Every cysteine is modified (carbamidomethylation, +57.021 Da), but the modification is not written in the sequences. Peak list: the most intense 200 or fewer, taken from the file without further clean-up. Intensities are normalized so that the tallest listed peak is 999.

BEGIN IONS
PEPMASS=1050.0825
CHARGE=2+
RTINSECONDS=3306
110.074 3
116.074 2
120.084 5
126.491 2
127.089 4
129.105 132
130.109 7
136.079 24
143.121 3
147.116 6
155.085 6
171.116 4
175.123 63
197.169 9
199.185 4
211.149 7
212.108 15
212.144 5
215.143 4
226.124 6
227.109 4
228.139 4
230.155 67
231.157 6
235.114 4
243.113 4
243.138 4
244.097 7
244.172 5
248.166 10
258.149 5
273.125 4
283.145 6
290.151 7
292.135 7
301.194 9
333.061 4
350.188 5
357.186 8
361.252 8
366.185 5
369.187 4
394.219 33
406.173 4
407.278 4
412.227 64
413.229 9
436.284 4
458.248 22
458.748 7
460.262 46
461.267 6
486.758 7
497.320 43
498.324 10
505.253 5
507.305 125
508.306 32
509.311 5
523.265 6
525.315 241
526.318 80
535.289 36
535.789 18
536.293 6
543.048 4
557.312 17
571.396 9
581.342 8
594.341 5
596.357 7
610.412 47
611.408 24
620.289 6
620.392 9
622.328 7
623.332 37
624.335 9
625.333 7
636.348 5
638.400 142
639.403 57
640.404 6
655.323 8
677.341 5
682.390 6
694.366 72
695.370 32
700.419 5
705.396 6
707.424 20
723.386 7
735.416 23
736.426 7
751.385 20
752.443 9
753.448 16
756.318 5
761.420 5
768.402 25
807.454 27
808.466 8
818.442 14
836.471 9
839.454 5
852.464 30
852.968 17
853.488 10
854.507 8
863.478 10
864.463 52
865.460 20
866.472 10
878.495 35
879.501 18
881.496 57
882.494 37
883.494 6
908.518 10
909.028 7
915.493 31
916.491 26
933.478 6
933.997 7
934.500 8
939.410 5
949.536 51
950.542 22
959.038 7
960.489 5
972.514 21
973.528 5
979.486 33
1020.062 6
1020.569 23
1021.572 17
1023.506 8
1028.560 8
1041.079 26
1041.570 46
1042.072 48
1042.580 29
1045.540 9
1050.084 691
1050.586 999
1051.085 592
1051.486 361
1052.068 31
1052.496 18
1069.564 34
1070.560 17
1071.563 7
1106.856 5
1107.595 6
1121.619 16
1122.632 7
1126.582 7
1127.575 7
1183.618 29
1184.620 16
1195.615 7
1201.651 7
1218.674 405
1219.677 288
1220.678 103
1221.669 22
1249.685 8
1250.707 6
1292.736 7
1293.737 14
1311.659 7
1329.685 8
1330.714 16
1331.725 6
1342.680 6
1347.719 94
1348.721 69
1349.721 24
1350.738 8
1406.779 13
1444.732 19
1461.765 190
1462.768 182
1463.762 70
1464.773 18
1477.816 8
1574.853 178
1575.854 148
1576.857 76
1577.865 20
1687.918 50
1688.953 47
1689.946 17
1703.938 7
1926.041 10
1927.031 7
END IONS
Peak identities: 290.151 = y2 +DR, 1687.918 = y16, 1292.736 = b12, 273.125 = y2-NH3, 1329.685 = y13-H2O, 1444.732 = y14-NH3, 1041.079 = prec-H2O++, 1041.570 = prec-NH3++, 1050.084 = prec++, 1042.072 = prec-NH3++ isotope, 1042.580 = prec-NH3++ 2nd isotope, 1050.586 = prec++ isotope, 1051.085 = prec++ 2nd isotope
Best match: [Carbamyl]-VLRIINEPTAAAIAYGLDR
Confidence in the match: 0.60
Lower-ranked matches: anything else (0.40)
Precursor neutral mass: 2098.150 Da

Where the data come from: The sample originates from Homo sapiens. MS2 fragmentation method: HCD.